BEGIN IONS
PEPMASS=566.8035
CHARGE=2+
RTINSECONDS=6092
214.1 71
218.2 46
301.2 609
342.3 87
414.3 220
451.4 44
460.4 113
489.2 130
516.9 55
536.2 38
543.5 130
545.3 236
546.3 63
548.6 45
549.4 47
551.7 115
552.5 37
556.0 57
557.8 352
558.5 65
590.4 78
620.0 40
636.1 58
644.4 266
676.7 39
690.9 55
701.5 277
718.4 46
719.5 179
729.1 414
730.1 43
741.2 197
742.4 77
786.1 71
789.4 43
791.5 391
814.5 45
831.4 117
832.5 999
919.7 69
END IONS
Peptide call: [Carbamyl]-GLQFTELPGK
Assignment confidence: fairly confident, 85%
PTMs: carbamylation on the N-terminus
Elemental formula: C51H81N13O16
Theoretical neutral mass: 1131.5924 Da
Precursor mass error: +0.0 ppm
Share of listed intensity explained: 67%
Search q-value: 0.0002
Interpreted peaks: y3 = 301.2, y4 = 414.3, y5 = 543.5, y6 = 644.4, y7 = 791.5, y8 = 919.7, y8 2+ = 460.4, y9 2+ = 516.9, b2 = 214.1, b3 = 342.3, b4 = 489.2, b5 = 590.4, b6 = 719.5, b7 = 832.5, b6-H2O = 701.5, b7-H2O = 814.5, precursor-H2O 2+ = 557.8

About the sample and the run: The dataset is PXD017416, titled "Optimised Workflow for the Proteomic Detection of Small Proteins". This one is from Bacillus subtilis subsp. subtilis str. 168. The sample: strain: 168 trp+; material: cells; extract: Lys-C digest; method: LTQ Orbitrap Elite, CID. Precursors were fragmented using CID. Fragment tolerance: 0.5 m/z.